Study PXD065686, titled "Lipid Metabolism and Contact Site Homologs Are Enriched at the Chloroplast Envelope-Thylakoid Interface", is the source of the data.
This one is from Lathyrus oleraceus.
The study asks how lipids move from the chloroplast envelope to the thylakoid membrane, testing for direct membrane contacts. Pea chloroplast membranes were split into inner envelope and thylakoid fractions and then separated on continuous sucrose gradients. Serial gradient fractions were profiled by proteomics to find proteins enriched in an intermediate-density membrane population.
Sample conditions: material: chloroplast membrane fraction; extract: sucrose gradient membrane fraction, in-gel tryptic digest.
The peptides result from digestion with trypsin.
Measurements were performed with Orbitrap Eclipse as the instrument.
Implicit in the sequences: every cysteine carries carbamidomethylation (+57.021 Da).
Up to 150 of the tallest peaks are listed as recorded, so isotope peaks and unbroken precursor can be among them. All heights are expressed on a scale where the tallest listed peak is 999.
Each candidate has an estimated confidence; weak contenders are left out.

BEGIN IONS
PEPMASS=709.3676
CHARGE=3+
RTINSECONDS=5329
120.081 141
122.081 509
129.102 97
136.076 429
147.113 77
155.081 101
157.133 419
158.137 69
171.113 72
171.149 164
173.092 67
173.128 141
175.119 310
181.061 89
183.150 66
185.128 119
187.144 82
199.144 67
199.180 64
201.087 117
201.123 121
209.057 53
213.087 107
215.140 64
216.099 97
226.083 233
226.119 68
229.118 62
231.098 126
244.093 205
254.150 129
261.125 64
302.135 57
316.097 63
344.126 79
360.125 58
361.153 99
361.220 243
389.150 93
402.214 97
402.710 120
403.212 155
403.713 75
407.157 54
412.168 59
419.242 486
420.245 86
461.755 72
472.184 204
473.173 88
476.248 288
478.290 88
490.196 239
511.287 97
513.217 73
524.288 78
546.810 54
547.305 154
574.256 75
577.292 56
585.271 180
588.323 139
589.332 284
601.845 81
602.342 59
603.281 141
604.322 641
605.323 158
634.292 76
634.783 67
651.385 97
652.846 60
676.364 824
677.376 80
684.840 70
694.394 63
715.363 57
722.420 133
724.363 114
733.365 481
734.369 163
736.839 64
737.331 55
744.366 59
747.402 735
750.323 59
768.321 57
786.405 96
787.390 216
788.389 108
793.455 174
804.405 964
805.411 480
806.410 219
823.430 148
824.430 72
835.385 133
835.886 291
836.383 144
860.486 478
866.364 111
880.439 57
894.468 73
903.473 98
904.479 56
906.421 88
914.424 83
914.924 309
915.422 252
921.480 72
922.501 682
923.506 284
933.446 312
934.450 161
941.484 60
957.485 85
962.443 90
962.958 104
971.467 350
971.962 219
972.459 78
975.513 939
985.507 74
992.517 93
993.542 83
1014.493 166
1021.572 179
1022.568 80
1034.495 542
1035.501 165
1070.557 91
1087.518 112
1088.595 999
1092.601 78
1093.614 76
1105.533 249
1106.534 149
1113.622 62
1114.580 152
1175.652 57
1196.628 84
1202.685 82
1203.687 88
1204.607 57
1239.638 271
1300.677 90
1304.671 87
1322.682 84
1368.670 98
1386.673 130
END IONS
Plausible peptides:
1) VVGPAGGLAAEVATEAEGQPFR - 0.99
Modifications: none
Elemental formula: C93H148N26O31
Precursor error: +0.3 ppm
Cleavages seen: 14 of 21
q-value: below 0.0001
Taxon: Pisum sativum
Precursor neutral mass: 2125.081 Da
Ions assigned:
  804.405 y7
  922.501 b11
  604.322 y5
  1034.495 y9
  419.242 y3
  733.365 y6
  805.411 y7 M+1
  933.446 y8
  175.119 y1
  923.506 b11 M+1
  1105.533 y10
  806.410 y7 M+2
  1021.572 b12
  793.455 b10
  1035.501 y9 M+1
  171.149 a2
  734.369 y6 M+1
  934.450 y8 M+1
  605.323 y5 M+1
  547.305 y4
  1106.534 y10 M+1
  120.081 immonium F
  722.420 b9
  1386.673 y13-H2O
  254.150 internal-VGP
  402.710 y7 2+
  1087.518 y10-H2O
  651.385 b8
  402.214 y3-NH3
  420.245 y3 M+1
  1022.568 b12 M+1
  1092.601 b13
  1093.614 b13 M+1
  226.119 internal-GPA
  199.144 b2
  302.135 internal-ATE
  715.363 y6-H2O
  1204.607 y11
  1175.652 b14-H2O